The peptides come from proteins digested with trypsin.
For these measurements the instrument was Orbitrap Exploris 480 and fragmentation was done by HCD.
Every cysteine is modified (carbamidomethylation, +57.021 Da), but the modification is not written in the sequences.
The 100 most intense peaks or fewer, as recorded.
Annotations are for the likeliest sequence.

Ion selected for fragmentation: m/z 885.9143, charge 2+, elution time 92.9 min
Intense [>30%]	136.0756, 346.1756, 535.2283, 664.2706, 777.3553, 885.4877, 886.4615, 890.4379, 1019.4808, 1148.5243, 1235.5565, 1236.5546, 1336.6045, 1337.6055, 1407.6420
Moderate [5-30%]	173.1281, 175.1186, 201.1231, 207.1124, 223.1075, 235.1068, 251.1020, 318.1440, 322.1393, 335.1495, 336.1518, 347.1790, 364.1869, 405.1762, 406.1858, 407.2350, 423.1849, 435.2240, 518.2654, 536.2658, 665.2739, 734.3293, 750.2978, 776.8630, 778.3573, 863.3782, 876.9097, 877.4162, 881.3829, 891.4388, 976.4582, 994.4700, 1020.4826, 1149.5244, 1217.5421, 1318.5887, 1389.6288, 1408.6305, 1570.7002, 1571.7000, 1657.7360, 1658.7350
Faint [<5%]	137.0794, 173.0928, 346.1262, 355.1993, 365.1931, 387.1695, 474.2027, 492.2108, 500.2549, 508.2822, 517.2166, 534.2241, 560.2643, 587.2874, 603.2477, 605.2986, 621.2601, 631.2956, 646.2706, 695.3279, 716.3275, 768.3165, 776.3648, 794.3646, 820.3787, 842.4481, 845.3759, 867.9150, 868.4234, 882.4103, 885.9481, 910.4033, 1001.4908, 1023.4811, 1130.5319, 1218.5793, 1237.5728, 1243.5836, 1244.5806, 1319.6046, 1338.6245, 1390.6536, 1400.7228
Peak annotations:
mz,ion
175.1186,y(1)+
335.1495,y(2)+
406.1858,y(3)+
535.2283,y(4)+
664.2706,y(5)+
777.3553,y(6)+
890.4379,y(7)+
1019.4808,y(8)+
1148.5243,y(9)+
1235.5565,y(10)+
1336.6045,y(11)+
1407.6420,y(12)+
1570.7002,y(13)+
1657.7360,y(14)+
201.1231,b(2)+
364.1869,b(3)+
435.2240,b(4)+
536.2658,b(5)+
881.3829,b(8)+
994.4700,b(9)+
517.2166,y(4)-H2O+
1217.5421,y(10)-H2O+
1318.5887,y(11)-H2O+
1389.6288,y(12)-H2O+
346.1756,b(3)-H2O+
518.2654,b(5)-H2O+
734.3293,b(7)-H2O+
863.3782,b(8)-H2O+
976.4582,b(9)-H2O+
1218.5793,b(11)-H2O+
173.1281,a(2)+
876.9097,precursor-H2O++
173.0928,internal-AT
207.1124,internal-YA-CO
223.1075,internal-SY-CO
235.1068,internal-YA
251.1020,internal-SY
318.1440,internal-YAT-H2O
322.1393,internal-SYA
336.1518,internal-YAT
346.1262,internal-SEE
423.1849,internal-SYAT
136.0756,Imm-Y
137.0794,Imm-Y M+1
347.1790,b(3)-H2O+ M+1
365.1931,b(3)+ M+1
665.2739,y(5)+ M+1
778.3573,y(6)+ M+1
877.4162,precursor-H2O++ M+1
891.4388,y(7)+ M+1
1020.4826,y(8)+ M+1
1149.5244,y(9)+ M+1
1236.5546,y(10)+ M+1
1337.6055,y(11)+ M+1
1571.7000,y(13)+ M+1
1658.7350,y(14)+ M+1
Match: ISYATSEELLEEACR
Confidence in the match: 99%
Chemical formula: C74H119N19O29S
Monoisotopic mass: 1769.8142 Da
Precursor error: -0.1 ppm
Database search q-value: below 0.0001
Observed mass: 1769.814 Da
Residues whose order the peaks leave open: none